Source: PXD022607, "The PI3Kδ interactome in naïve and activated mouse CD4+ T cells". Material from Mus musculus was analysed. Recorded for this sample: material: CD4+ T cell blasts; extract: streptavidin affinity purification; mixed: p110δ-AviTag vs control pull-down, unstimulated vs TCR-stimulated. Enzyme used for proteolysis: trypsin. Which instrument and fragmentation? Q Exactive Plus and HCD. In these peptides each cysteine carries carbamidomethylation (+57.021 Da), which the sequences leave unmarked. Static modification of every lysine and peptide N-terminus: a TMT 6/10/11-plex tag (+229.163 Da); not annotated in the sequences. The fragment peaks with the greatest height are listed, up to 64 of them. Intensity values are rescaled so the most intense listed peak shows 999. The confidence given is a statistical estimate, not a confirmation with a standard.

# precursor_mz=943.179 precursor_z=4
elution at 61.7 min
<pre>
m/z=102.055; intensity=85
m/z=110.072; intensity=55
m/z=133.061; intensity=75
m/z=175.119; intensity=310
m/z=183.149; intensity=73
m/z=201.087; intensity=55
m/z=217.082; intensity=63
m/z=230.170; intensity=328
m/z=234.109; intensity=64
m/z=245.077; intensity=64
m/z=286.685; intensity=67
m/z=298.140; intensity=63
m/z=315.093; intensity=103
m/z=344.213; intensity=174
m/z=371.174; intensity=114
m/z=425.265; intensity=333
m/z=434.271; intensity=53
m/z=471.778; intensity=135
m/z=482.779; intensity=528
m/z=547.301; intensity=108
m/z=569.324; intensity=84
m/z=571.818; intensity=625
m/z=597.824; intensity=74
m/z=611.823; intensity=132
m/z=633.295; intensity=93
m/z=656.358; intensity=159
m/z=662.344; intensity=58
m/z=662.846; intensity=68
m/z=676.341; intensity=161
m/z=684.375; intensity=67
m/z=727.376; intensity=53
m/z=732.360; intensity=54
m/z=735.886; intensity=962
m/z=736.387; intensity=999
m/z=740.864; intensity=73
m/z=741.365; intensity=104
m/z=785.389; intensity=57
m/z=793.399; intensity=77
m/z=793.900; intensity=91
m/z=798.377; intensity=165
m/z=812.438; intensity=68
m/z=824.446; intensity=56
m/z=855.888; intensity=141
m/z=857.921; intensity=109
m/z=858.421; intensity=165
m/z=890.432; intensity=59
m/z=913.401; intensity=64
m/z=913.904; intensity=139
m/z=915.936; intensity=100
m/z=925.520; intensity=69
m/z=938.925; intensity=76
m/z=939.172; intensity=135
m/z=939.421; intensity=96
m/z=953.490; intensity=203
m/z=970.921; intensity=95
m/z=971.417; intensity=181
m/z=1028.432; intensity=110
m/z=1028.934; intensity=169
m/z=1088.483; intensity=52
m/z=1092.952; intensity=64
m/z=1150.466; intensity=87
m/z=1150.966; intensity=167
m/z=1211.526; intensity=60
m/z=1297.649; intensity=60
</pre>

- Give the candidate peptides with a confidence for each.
  FKDDEEEEDDDDDEN[+0.9840]GVGDAELQEQLRR
Estimated confidence: high
Next best: none

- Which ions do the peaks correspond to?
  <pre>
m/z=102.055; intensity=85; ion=immonium E
m/z=110.072; intensity=55; ion=none
m/z=133.061; intensity=75; ion=none
m/z=175.119; intensity=310; ion=y1
m/z=183.149; intensity=73; ion=none
m/z=201.087; intensity=55; ion=int. AE
m/z=217.082; intensity=63; ion=int. DE-CO
m/z=230.170; intensity=328; ion=whole tag
m/z=234.109; intensity=64; ion=none
m/z=245.077; intensity=64; ion=int. DE
m/z=286.685; intensity=67; ion=y4++
m/z=298.140; intensity=63; ion=none
m/z=315.093; intensity=103; ion=none
m/z=344.213; intensity=174; ion=none
m/z=371.174; intensity=114; ion=none
m/z=425.265; intensity=333; ion=b3++
m/z=434.271; intensity=53; ion=none
m/z=471.778; intensity=135; ion=y7++
m/z=482.779; intensity=528; ion=b4++
m/z=547.301; intensity=108; ion=b5++
m/z=569.324; intensity=84; ion=none
m/z=571.818; intensity=625; ion=y9++
m/z=597.824; intensity=74; ion=none
m/z=611.823; intensity=132; ion=b6++
m/z=633.295; intensity=93; ion=none
m/z=656.358; intensity=159; ion=none
m/z=662.344; intensity=58; ion=none
m/z=662.846; intensity=68; ion=none
m/z=676.341; intensity=161; ion=b7++
m/z=684.375; intensity=67; ion=y5-NH3
m/z=727.376; intensity=53; ion=y13-NH3++
m/z=732.360; intensity=54; ion=none
m/z=735.886; intensity=962; ion=y13++
m/z=736.387; intensity=999; ion=y13++ 13C
m/z=740.864; intensity=73; ion=b8++
m/z=741.365; intensity=104; ion=b8++ 13C
m/z=785.389; intensity=57; ion=none
m/z=793.399; intensity=77; ion=y14++
m/z=793.900; intensity=91; ion=y14++ 13C
m/z=798.377; intensity=165; ion=b9++
m/z=812.438; intensity=68; ion=y6-NH3
m/z=824.446; intensity=56; ion=none
m/z=855.888; intensity=141; ion=b10++
m/z=857.921; intensity=109; ion=y15++
m/z=858.421; intensity=165; ion=y15++ 13C
m/z=890.432; intensity=59; ion=none
m/z=913.401; intensity=64; ion=b11++
m/z=913.904; intensity=139; ion=b11++ 13C
m/z=915.936; intensity=100; ion=none
m/z=925.520; intensity=69; ion=y7-NH3
m/z=938.925; intensity=76; ion=p-NH3++++
m/z=939.172; intensity=135; ion=p-NH3++++ 13C
m/z=939.421; intensity=96; ion=p-NH3++++ 13C2
m/z=953.490; intensity=203; ion=none
m/z=970.921; intensity=95; ion=b12++
m/z=971.417; intensity=181; ion=b12++ 13C
m/z=1028.432; intensity=110; ion=b13++
m/z=1028.934; intensity=169; ion=b13++ 13C
m/z=1088.483; intensity=52; ion=none
m/z=1092.952; intensity=64; ion=b14++
m/z=1150.466; intensity=87; ion=b15++
m/z=1150.966; intensity=167; ion=b15++ 13C
m/z=1211.526; intensity=60; ion=none
m/z=1297.649; intensity=60; ion=y11-NH3
</pre>

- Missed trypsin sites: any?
  The number of missed sites is 2: after K2 and R27.

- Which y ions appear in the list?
  y1, y4, y7, y9, y13, y14 and y15.